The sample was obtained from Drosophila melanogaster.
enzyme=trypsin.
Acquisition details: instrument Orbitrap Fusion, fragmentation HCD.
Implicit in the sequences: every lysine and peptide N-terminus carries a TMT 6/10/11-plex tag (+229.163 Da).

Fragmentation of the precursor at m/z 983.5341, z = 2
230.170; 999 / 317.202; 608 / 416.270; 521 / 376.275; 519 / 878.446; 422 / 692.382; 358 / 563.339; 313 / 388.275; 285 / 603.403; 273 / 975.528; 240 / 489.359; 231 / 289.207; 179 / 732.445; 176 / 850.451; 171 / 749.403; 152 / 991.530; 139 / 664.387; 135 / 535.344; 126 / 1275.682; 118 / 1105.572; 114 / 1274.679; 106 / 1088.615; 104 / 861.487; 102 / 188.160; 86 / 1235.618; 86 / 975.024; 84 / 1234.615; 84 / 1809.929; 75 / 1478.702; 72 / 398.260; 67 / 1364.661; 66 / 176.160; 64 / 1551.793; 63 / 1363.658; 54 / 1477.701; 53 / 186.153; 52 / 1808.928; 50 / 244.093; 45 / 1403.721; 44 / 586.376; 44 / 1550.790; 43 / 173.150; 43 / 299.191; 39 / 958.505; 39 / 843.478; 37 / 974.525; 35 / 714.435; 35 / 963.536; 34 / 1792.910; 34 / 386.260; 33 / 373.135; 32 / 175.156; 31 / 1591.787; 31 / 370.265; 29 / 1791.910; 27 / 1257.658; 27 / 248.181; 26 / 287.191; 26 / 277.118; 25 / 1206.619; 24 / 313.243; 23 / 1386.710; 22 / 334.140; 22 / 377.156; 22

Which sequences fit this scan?
SVFEGELNEENLK (confident)

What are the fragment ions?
{"cleaved tag": 230.170, "internal NE": 244.093, "internal FE": 277.118, "a_1": 289.207, "b_1": 317.202, "internal FEG": 334.140, "internal NEE": 373.135, "y_1": 376.275, "a_2": 388.275, "b_2-H2O": 398.260, "b_2": 416.270, "y_2": 489.359, "a_3": 535.344, "b_3": 563.339, "y_3-NH3": 586.376, "y_3": 603.403, "a_4": 664.387, "b_4": 692.382, "y_4-H2O": 714.435, "y_4": 732.445, "b_5": 749.403, "y_5-H2O": 843.478, "a_6": 850.451, "y_5": 861.487, "b_6": 878.446, "y_6-NH3": 958.505, "a_7": 963.536, "parent-H2O^2+": 974.525, "parent-NH3^2+": 975.024, "y_6": 975.528, "b_7": 991.530, "y_7": 1088.615, "b_8": 1105.572, "a_9": 1206.619, "b_9": 1234.615, "b_9 isotope": 1235.618, "y_9-NH3": 1257.658, "y_9": 1274.679, "y_9 isotope": 1275.682, "b_10": 1363.658, "b_10 isotope": 1364.661, "y_10": 1403.721, "b_11": 1477.701, "b_11 isotope": 1478.702, "y_11": 1550.790, "y_11 isotope": 1551.793}